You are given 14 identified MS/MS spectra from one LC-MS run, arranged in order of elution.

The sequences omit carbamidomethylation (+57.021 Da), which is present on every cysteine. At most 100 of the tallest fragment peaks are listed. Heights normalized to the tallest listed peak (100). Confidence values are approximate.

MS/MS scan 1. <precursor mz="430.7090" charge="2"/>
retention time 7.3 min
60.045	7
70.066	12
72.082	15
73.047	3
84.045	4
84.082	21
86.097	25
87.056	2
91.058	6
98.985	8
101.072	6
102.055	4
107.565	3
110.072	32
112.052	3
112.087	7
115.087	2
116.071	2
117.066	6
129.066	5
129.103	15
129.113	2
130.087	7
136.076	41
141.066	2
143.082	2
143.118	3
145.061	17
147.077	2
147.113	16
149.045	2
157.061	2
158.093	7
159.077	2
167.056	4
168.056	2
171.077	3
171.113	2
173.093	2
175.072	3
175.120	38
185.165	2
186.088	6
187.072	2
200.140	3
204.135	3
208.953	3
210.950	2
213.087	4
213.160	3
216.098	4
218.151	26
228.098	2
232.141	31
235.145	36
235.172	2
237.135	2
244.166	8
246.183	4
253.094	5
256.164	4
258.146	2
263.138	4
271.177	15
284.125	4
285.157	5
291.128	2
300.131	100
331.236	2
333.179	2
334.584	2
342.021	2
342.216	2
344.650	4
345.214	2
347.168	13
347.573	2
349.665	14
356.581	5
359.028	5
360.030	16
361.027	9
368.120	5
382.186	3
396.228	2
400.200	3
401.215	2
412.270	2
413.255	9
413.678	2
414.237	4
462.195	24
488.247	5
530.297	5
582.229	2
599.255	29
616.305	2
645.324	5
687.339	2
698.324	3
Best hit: SGADGQTPK
Probability correct: 90%
Mods: none; Molecular formula: C34H57N11O15; Precursor error: -0.1 ppm; Bond coverage: 6 of 8
Labelled peaks: 147.113 y1+ | 244.166 y2+ | 345.214 y3+ | 530.297 y5+ | 645.324 y6+ | 145.061 b2+ | 216.098 b3+ | 129.103 y1-H2O+ | 130.087 y1-NH3+ | 60.045 a1+ | 117.066 a2+ | 70.066 immonium P | 84.045 immonium Q-NH3 | 84.082 immonium K-NH3 | 101.072 immonium Q

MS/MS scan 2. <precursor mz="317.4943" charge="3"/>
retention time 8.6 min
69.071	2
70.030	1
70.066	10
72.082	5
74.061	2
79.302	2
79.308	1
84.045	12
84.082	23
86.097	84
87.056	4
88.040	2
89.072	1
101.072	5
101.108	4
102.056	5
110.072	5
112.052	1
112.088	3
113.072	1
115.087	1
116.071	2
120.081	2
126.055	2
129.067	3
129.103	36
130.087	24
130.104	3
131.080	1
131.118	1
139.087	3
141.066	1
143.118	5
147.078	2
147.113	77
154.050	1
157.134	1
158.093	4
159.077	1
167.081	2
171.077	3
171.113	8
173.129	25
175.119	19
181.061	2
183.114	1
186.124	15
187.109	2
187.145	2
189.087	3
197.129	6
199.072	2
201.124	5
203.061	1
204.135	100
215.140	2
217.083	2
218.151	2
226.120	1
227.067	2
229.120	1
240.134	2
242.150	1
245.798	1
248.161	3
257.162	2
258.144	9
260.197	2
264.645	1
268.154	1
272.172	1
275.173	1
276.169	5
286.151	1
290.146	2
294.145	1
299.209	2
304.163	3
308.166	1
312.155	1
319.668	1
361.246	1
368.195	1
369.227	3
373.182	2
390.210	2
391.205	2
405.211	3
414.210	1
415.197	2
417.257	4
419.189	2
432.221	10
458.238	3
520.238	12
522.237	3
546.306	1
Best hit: QSPPHGEAK
Probability correct: 90%
Mods: none; Molecular formula: C40H63N13O14; Precursor error: -0.7 ppm; Bond coverage: 4 of 8
Labelled peaks: 147.113 y1+ | 74.061 y1++ | 218.151 y2+ | 319.668 y6++ | 368.195 y7++ | 245.798 y7+++ | 129.103 y1-H2O+ | 130.087 y1-NH3+ | 201.124 y2-NH3+ | 199.072 b2-NH3+ | 101.072 a1+ | 70.066 immonium P | 84.045 immonium E-H2O | 84.082 immonium K-NH3 | 101.108 immonium K | 102.056 immonium E | 110.072 immonium H | 130.104 y1-H2O+ M+1

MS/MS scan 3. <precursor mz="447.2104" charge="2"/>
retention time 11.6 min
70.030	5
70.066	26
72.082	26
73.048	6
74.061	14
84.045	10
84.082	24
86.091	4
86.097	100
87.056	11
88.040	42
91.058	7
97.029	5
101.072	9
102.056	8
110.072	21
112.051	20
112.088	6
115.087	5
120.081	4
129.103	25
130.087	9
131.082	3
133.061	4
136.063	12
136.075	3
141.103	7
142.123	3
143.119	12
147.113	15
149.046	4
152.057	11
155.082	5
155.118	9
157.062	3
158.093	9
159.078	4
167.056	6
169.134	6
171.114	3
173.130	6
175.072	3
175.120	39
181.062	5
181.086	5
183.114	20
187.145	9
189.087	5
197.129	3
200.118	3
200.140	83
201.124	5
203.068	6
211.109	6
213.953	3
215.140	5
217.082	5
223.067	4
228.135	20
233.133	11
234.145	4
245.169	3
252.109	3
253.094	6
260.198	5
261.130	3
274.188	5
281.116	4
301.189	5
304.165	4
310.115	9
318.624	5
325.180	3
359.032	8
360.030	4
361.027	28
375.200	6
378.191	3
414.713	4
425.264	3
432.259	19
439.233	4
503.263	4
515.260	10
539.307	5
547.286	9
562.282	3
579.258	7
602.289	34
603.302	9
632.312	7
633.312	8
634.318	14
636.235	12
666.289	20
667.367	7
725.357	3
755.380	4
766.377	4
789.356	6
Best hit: NLSGM(ox)AER
Probability correct: 98%
Mods: oxidation on M5; Molecular formula: C34H60N12O14S; Precursor error: -1.1 ppm; Bond coverage: 5 of 7
Labelled peaks: 175.120 y1+ | 304.165 y2+ | 375.200 y3+ | 579.258 y5+ | 666.289 y6+ | 228.135 b2+ | 158.093 y1-NH3+ | 515.260 y5-CH4SO+ | 602.289 y6-CH4SO+ | 211.109 b2-NH3+ | 87.056 a1+ | 200.140 a2+ | 84.045 immonium E-H2O | 86.097 immonium L/I | 102.056 immonium E | 112.088 immonium R-NH3

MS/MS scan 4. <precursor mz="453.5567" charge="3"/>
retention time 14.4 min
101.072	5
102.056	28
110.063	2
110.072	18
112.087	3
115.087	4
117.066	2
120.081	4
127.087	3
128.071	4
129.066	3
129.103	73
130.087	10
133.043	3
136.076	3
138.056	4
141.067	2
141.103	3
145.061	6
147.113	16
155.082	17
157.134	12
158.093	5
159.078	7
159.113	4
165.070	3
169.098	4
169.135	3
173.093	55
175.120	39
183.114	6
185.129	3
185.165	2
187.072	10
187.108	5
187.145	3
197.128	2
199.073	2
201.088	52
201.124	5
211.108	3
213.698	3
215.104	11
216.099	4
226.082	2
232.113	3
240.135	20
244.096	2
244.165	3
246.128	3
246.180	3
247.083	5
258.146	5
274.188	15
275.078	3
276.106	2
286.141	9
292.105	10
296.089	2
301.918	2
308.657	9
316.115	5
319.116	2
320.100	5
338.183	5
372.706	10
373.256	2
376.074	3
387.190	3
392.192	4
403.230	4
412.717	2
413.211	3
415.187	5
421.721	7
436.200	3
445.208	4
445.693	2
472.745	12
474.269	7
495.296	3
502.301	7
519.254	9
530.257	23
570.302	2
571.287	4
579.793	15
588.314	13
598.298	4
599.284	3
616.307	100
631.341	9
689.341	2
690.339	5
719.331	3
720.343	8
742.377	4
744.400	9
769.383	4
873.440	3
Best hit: AEVDAEKPGATDR
Probability correct: 99%
Mods: none; Molecular formula: C55H91N17O23; Precursor error: +0.7 ppm; Bond coverage: 8 of 12
Labelled peaks: 175.120 y1+ | 519.254 y5+ | 616.307 y6+ | 308.657 y6++ | 744.400 y7+ | 372.706 y7++ | 873.440 y8+ | 472.745 y9++ | 530.257 y10++ | 579.793 y11++ | 201.088 b2+ | 415.187 b4+ | 158.093 y1-NH3+ | 445.208 y4-NH3+ | 598.298 y6-H2O+ | 599.284 y6-NH3+ | 173.093 a2+ | 387.190 a4+ | 101.072 int GA-CO | 127.087 int PG-CO | 129.066 int GA | 155.082 int PG | 159.078 int DA-CO | 187.072 int DA | 187.108 int VD-CO | 215.104 int VD | 240.135 int EK-H2O | 258.146 int EK | 286.141 int VDA | 316.115 int DAE | 102.056 immonium E | 112.087 immonium R-NH3

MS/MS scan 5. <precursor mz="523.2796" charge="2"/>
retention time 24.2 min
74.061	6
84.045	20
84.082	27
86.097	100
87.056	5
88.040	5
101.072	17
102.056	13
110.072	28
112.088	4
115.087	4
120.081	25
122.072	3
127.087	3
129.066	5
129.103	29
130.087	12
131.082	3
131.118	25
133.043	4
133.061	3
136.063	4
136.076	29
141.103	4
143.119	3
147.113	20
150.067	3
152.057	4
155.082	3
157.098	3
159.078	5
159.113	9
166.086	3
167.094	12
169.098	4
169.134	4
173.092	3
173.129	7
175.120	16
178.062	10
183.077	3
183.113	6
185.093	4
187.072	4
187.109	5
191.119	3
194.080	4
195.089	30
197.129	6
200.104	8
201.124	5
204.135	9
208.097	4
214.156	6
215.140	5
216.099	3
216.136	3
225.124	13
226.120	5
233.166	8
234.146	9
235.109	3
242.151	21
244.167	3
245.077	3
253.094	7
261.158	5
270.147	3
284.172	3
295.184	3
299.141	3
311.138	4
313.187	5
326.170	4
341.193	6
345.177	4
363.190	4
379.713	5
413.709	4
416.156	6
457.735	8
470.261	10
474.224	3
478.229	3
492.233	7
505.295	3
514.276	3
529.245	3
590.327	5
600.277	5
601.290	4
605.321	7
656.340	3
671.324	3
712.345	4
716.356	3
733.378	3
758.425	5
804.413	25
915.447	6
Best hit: LQAQLEESK
Probability correct: 99%
Mods: none; Molecular formula: C44H76N12O17; Precursor error: -0.5 ppm; Bond coverage: 7 of 8
Labelled peaks: 147.113 y1+ | 234.146 y2+ | 363.190 y3+ | 492.233 y4+ | 605.321 y5+ | 733.378 y6+ | 804.413 y7+ | 242.151 b2+ | 313.187 b3+ | 129.103 y1-H2O+ | 130.087 y1-NH3+ | 216.136 y2-H2O+ | 345.177 y3-H2O+ | 474.224 y4-H2O+ | 716.356 y6-NH3+ | 915.447 y8-NH3+ | 457.735 y8-H2O++ | 225.124 b2-NH3+ | 214.156 a2+ | 514.276 parent-H2O++ | 84.045 immonium E-H2O | 84.082 immonium K-NH3 | 86.097 immonium L/I | 101.072 immonium Q | 102.056 immonium E

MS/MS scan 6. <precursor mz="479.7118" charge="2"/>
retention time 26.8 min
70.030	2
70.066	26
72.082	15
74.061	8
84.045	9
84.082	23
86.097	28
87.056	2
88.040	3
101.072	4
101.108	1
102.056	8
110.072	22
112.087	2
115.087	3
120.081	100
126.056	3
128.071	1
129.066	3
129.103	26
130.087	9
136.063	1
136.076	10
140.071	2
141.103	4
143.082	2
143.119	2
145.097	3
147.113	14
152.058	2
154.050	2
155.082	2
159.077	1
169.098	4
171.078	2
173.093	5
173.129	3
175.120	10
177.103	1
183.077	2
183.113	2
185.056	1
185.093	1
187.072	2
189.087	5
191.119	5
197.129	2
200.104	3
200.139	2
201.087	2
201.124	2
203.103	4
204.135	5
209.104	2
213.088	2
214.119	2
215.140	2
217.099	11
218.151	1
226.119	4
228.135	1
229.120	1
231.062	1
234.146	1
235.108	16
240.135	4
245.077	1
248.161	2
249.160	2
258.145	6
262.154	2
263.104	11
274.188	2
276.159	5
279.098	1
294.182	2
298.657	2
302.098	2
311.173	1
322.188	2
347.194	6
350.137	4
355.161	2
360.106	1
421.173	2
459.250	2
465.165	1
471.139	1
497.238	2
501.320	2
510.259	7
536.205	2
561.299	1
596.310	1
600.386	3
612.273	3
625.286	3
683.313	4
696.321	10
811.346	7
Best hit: FDADYAEK
Probability correct: 99%
Mods: none; Molecular formula: C43H59N9O16; Precursor error: +1.1 ppm; Bond coverage: 7 of 7
Labelled peaks: 147.113 y1+ | 276.159 y2+ | 347.194 y3+ | 510.259 y4+ | 625.286 y5+ | 696.321 y6+ | 811.346 y7+ | 263.104 b2+ | 129.103 y1-H2O+ | 130.087 y1-NH3+ | 258.145 y2-H2O+ | 235.108 a2+ | 302.098 int DAD | 350.137 int ADY | 421.173 int ADYA | 465.165 int DADY | 84.045 immonium E-H2O | 84.082 immonium K-NH3 | 88.040 immonium D | 101.108 immonium K | 102.056 immonium E | 120.081 immonium F | 136.076 immonium Y

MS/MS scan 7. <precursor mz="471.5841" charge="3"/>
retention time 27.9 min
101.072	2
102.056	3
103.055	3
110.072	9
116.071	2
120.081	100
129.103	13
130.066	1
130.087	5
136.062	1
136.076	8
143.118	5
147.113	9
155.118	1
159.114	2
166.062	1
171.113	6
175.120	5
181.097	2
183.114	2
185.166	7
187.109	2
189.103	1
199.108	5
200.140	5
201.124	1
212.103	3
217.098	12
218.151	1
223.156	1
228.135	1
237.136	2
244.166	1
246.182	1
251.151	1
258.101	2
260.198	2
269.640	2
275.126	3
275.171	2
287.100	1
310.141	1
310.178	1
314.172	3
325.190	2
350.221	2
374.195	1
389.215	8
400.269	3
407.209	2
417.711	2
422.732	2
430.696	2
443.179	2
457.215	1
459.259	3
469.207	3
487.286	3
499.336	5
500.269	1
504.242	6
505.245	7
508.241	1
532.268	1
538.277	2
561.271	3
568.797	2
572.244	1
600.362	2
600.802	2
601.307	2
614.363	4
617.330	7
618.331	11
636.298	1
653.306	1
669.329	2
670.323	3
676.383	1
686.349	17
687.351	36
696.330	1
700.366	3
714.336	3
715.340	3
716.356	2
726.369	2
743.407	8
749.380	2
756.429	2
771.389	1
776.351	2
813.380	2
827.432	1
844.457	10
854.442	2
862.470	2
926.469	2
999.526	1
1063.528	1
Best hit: LVHHILQDM(ox)YK
Probability correct: 90%
Mods: oxidation on M9; Molecular formula: C64H101N17O17S; Precursor error: +1.6 ppm; Bond coverage: 8 of 10
Labelled peaks: 147.113 y1+ | 310.178 y2+ | 457.215 y3+ | 572.244 y4+ | 813.380 y6+ | 926.469 y7+ | 1063.528 y8+ | 532.268 y8++ | 600.802 y9++ | 350.221 b3+ | 487.286 b4+ | 600.362 b5+ | 129.103 y1-H2O+ | 130.087 y1-NH3+ | 508.241 y4-CH4SO+ | 636.298 y5-CH4SO+ | 862.470 y7-CH4SO+ | 999.526 y8-CH4SO+ | 500.269 y8-CH4SO++ | 568.797 y9-CH4SO++ | 185.166 a2+ | 101.072 immonium Q | 110.072 immonium H | 136.076 immonium Y | 601.307 y9++ M+1

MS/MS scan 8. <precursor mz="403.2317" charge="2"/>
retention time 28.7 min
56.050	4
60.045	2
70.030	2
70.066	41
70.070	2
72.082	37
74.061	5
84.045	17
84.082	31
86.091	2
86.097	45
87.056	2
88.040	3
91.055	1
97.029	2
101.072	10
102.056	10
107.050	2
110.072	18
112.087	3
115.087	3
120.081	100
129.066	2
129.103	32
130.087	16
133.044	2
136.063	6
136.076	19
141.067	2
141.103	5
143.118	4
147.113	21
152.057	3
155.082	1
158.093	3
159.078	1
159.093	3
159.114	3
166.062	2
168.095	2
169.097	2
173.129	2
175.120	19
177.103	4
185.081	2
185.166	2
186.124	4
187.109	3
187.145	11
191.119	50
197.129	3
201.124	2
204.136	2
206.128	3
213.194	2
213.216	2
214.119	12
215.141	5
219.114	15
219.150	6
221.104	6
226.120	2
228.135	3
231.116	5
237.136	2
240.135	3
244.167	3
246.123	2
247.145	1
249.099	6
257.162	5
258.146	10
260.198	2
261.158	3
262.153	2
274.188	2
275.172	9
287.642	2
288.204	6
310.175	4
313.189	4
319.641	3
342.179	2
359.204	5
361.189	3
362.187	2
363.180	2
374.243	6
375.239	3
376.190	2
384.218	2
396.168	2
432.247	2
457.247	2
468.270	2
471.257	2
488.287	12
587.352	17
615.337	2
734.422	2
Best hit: AFVNVQK
Probability correct: 99%
Mods: none; Molecular formula: C37H60N10O10; Precursor error: -0.7 ppm; Bond coverage: 6 of 6
Labelled peaks: 147.113 y1+ | 275.172 y2+ | 374.243 y3+ | 488.287 y4+ | 587.352 y5+ | 734.422 y6+ | 219.114 b2+ | 129.103 y1-H2O+ | 130.087 y1-NH3+ | 257.162 y2-H2O+ | 258.146 y2-NH3+ | 471.257 y4-NH3+ | 359.204 y6-NH3++ | 191.119 a2+ | 313.189 int VNV | 342.179 int NVQ | 361.189 int FVN | 72.082 immonium V | 84.045 immonium Q-NH3 | 84.082 immonium K-NH3 | 87.056 immonium N | 101.072 immonium Q | 120.081 immonium F

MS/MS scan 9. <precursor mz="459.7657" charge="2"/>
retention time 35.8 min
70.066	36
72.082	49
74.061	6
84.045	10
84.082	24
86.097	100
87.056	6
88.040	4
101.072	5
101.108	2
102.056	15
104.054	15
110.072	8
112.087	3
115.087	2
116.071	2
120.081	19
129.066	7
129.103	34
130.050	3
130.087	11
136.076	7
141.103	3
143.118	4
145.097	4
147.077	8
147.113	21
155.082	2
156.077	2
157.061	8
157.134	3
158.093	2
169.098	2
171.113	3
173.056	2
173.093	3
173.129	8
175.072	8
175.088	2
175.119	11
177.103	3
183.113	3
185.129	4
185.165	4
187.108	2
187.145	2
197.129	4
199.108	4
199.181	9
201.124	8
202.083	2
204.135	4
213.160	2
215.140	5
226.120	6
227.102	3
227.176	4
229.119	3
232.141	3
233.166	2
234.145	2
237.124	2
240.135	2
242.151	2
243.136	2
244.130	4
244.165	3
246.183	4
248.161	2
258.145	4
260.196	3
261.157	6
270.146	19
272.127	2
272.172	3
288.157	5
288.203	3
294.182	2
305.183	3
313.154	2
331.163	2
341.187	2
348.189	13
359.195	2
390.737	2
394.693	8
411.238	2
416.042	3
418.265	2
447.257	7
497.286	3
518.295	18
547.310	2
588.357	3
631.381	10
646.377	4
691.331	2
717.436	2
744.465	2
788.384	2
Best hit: SSLLAVSNK
Probability correct: 99%
Mods: none; Molecular formula: C39H71N11O14; Precursor error: -1.5 ppm; Bond coverage: 7 of 8
Labelled peaks: 147.113 y1+ | 261.157 y2+ | 348.189 y3+ | 447.257 y4+ | 518.295 y5+ | 631.381 y6+ | 744.465 y7+ | 175.072 b2+ | 288.157 b3+ | 129.103 y1-H2O+ | 130.087 y1-NH3+ | 244.130 y2-NH3+ | 331.163 y3-NH3+ | 157.061 b2-H2O+ | 270.146 b3-H2O+ | 147.077 a2+ | 143.118 int AV-CO | 157.134 int LA-CO | 169.098 int VS-H2O | 171.113 int AV | 173.129 int SL-CO | 183.113 int SL-H2O | 185.129 int LA | 187.108 int VS | 199.181 int LL-CO | 201.124 int SL | 202.083 int SN | 227.176 int LL | 240.135 int AVS-H2O | 258.145 int AVS | 72.082 immonium V | 84.082 immonium K-NH3 | 86.097 immonium L/I | 87.056 immonium N | 101.108 immonium K

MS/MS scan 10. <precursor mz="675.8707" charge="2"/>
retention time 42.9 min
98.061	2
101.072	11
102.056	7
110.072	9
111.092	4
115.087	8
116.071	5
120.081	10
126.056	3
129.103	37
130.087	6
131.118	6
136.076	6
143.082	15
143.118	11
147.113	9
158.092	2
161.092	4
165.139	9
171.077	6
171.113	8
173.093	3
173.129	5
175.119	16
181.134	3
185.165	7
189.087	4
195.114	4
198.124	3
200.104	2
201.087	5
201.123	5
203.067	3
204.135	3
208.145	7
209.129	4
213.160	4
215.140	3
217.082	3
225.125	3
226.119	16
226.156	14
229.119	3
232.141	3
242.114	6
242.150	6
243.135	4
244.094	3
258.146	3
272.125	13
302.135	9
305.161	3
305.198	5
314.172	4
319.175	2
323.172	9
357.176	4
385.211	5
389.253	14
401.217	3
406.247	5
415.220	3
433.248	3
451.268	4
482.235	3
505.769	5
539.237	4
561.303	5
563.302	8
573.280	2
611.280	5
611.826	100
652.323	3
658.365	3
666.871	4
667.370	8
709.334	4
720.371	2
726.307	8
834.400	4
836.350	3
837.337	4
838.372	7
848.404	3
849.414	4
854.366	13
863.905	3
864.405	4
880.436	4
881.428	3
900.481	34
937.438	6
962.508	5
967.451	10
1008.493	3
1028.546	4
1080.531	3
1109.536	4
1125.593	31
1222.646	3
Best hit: KPPQPELGDLTR
Probability correct: 99%
Mods: none; Molecular formula: C59H99N17O19; Precursor error: -2.6 ppm; Bond coverage: 7 of 11
Labelled peaks: 175.119 y1+ | 389.253 y3+ | 561.303 y5+ | 900.481 y8+ | 1028.546 y9+ | 1125.593 y10+ | 563.302 y10++ | 1222.646 y11+ | 611.826 y11++ | 226.156 b2+ | 451.268 b4+ | 158.092 y1-NH3+ | 505.769 y9-H2O++ | 208.145 b2-H2O+ | 209.129 b2-NH3+ | 305.198 b3-H2O+ | 666.871 parent-H2O++ | 323.172 int PPQ | 101.072 immonium Q | 102.056 immonium E
Another precursor seems to contribute: SDVLVEYQGEGR, charge 2, m/z 676.33; its peaks: 203.067 b2+ | 232.141 y2+ | 302.135 b3+ | 415.220 b4+ | 709.334 y6+ | 838.372 y7+ | 937.438 y8+

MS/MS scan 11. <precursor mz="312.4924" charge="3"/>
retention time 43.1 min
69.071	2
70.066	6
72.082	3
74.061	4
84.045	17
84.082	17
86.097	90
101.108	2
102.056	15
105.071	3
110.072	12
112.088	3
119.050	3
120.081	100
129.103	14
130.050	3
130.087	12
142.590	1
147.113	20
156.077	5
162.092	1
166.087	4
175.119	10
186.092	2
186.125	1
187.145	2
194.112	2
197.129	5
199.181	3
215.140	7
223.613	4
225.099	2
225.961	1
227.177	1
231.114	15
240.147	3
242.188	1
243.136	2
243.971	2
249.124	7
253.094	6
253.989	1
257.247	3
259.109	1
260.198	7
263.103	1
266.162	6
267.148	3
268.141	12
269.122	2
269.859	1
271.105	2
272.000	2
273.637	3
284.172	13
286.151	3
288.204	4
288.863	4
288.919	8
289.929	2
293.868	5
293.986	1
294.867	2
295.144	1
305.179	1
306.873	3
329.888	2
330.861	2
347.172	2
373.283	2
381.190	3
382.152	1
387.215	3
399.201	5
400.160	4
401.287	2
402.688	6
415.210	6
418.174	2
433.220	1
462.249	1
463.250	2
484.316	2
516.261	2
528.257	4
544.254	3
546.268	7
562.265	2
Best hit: LEFFDHK
Probability correct: 99%
Mods: none; Molecular formula: C45H62N10O12; Precursor error: +0.5 ppm; Bond coverage: 5 of 6
Labelled peaks: 147.113 y1+ | 74.061 y1++ | 284.172 y2+ | 142.590 y2++ | 399.201 y3+ | 546.268 y4+ | 273.637 y4++ | 347.172 y5++ | 243.136 b2+ | 129.103 y1-H2O+ | 130.087 y1-NH3+ | 266.162 y2-H2O+ | 267.148 y2-NH3+ | 381.190 y3-H2O+ | 528.257 y4-H2O+ | 402.688 y6-H2O++ | 215.140 a2+ | 225.099 int DH-CO | 253.094 int DH | 263.103 int FD | 295.144 int FF | 400.160 int FDH | 84.045 immonium E-H2O | 84.082 immonium K-NH3 | 86.097 immonium L/I | 101.108 immonium K | 102.056 immonium E | 110.072 immonium H | 120.081 immonium F

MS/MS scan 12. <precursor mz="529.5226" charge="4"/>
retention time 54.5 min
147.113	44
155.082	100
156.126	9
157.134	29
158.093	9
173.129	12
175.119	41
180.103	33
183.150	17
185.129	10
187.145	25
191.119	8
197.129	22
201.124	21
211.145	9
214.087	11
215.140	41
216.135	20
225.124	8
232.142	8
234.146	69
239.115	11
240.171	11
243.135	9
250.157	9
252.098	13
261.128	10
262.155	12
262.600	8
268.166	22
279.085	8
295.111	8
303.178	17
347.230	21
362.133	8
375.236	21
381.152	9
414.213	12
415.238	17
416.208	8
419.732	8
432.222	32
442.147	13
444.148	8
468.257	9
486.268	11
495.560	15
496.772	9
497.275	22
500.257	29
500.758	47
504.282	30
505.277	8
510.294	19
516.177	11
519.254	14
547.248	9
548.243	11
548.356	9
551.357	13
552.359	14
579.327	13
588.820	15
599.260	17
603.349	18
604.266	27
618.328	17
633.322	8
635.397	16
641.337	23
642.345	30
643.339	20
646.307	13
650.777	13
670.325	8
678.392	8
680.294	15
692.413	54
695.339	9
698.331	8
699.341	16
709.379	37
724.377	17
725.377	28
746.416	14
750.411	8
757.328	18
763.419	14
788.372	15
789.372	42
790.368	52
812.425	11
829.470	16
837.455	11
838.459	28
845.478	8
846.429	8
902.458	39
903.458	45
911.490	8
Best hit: FADQHVPGSPFSVKVTGEGR
Probability correct: 90%
Mods: none; Molecular formula: C94H143N27O29; Precursor error: +3.2 ppm; Bond coverage: 9 of 19
Labelled peaks: 175.119 y1+ | 232.142 y2+ | 519.254 y5+ | 618.328 y6+ | 746.416 y7+ | 845.478 y8+ | 588.820 y11++ | 709.379 y14++ | 599.260 b5+ | 698.331 b6+ | 158.093 y1-NH3+ | 750.411 y15-NH3++ | 191.119 a2+
Another precursor seems to contribute: GPLM(ox)MYISK, charge 2, m/z 528.27; its peaks: 147.113 y1+ | 155.082 b2+ | 234.146 y2+ | 268.166 b3+ | 347.230 y3+ | 510.294 y4+ | 641.337 y5+ | 788.372 y6+

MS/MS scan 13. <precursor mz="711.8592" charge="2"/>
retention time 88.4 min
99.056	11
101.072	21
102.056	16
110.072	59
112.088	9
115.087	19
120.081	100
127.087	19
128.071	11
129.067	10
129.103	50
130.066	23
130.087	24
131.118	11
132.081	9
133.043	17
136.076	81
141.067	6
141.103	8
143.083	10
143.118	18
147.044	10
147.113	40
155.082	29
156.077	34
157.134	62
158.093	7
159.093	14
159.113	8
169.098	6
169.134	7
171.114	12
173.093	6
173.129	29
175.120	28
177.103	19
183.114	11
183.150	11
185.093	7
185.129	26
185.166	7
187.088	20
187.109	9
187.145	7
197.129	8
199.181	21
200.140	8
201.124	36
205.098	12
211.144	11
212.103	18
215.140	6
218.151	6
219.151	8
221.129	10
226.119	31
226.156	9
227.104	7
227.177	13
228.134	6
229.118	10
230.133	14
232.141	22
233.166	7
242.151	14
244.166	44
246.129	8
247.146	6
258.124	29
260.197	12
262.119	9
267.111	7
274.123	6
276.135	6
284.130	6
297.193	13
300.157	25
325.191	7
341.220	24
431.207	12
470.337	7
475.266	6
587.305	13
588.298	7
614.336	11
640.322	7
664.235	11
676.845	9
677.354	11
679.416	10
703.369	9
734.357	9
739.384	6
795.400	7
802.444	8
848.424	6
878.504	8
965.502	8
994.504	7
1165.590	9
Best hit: AWAEYVVEWAAK
Probability correct: 99%
Mods: none; Molecular formula: C69H95N15O18; Precursor error: +4.1 ppm; Bond coverage: 7 of 11
Labelled peaks: 147.113 y1+ | 218.151 y2+ | 475.266 y4+ | 703.369 y6+ | 802.444 y7+ | 965.502 y8+ | 1165.590 y10+ | 258.124 b2+ | 129.103 y1-H2O+ | 130.087 y1-NH3+ | 200.140 y2-H2O+ | 201.124 y2-NH3+ | 230.133 a2+ | 102.056 immonium E | 136.076 immonium Y | 159.093 immonium W

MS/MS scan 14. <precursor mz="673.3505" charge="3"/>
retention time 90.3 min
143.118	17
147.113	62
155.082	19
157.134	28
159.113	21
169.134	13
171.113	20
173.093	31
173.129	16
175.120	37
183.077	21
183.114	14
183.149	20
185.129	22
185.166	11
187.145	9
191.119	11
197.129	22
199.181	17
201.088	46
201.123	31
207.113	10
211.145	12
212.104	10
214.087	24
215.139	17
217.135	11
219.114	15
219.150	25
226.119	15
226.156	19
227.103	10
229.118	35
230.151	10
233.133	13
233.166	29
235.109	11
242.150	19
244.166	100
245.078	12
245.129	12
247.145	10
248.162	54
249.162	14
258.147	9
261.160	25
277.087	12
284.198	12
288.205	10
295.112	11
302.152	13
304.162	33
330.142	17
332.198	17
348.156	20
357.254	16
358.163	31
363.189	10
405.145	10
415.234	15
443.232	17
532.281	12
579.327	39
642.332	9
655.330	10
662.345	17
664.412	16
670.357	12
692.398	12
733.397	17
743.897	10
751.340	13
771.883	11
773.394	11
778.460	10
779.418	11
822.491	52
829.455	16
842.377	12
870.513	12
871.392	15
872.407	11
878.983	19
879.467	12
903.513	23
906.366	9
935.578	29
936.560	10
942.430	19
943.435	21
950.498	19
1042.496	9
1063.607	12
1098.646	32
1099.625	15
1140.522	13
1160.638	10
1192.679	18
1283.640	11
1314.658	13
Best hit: EAFLAFM(ox)EQLGTGHLLPK
Probability correct: 99%
Mods: oxidation on M7; Molecular formula: C93H144N22O26S; Precursor error: -2.3 ppm; Bond coverage: 13 of 17
Labelled peaks: 147.113 y1+ | 244.166 y2+ | 357.254 y3+ | 664.412 y6+ | 822.491 y8+ | 935.578 y9+ | 1063.607 y10+ | 1192.679 y11+ | 670.357 y12++ | 743.897 y13++ | 779.418 y14++ | 201.088 b2+ | 348.156 b3+ | 532.281 b5+ | 226.156 y2-H2O+ | 183.077 b2-H2O+ | 330.142 b3-H2O+ | 443.232 b4-H2O+ | 173.093 a2+ | 332.198 int AFL | 405.145 int M(ox)EQ

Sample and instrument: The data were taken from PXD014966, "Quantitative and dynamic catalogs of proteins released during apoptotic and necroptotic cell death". The sample under study is from Homo sapiens. Sample conditions: time: 1 h; method: label-free. Cleaved with trypsin. Fragmentation technique: HCD.